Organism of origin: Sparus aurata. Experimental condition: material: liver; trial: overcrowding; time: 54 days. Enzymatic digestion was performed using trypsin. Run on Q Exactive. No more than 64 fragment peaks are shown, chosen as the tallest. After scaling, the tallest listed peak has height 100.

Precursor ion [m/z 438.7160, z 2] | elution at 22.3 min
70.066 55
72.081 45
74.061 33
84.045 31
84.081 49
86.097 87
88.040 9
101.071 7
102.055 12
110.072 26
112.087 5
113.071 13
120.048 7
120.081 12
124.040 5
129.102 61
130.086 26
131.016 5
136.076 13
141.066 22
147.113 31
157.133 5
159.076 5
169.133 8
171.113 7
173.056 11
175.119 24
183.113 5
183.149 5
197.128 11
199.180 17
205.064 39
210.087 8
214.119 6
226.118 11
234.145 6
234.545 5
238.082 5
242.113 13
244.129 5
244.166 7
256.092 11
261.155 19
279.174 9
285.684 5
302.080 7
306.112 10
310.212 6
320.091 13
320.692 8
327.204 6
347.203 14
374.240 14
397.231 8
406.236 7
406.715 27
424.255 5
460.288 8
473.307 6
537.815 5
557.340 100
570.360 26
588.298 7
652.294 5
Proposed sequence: DGM(ox)PLTAR
Conf.: 98%
PTMs: oxidation on M3
Theoretical neutral mass: 875.4171 Da
Mass error: +0.4 ppm
Matched intensity: 38%
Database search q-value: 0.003
Fragment matches: 557.340 (y5), 86.097 (imm(L/I)), 70.066 (imm(P)), 74.061 (imm(T)), 406.715 (p-CH4SO^2+), 175.119 (y1), 347.203 (y3), 320.091 (b3), 173.056 (b2), 256.092 (b3-CH4SO), 88.040 (a1), 279.174 (y5^2+), 460.288 (y4), 302.080 (b3-H2O), 112.087 (imm(R-NH3))